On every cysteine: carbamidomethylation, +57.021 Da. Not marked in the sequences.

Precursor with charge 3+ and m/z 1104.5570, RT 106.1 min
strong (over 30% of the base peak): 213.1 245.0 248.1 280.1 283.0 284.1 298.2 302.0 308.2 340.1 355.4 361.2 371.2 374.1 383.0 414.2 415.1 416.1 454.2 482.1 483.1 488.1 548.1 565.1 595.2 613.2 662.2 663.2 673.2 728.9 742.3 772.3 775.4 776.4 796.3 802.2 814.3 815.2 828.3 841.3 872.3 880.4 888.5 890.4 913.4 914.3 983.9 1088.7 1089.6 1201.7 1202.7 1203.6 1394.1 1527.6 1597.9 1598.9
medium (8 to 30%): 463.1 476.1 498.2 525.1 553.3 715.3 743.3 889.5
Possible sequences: {"AASSDPGEVVPSACAADEPVTVLTVILDADLTK": "90%"}
Molecular formula: C142H235N35O53S | Mass error: +0.0 ppm | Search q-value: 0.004 | Order not fixed by the main ion series: A1-E8, P11-E18, P19-V22, T24-V25, D28-A29, T32-K33
Identified fragments:
913.4 → b10
814.3 → b9
888.5 → y8
1201.7 → y11
1088.7 → y10
662.2 → y6
1089.6 → y10 isotope
1203.6 → b25-H2O(2+)
775.4 → y7
248.1 → y2
1597.9 → y15
361.2 → y3
914.3 → b10 isotope
796.3 → b9-H2O
1202.7 → y11 isotope
889.5 → y8 isotope
715.3 → b8
476.1 → y4

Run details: Proteins were cut into peptides with trypsin. The fragments were produced by HCD. MS2 resolution: low (0.5 m/z tolerance).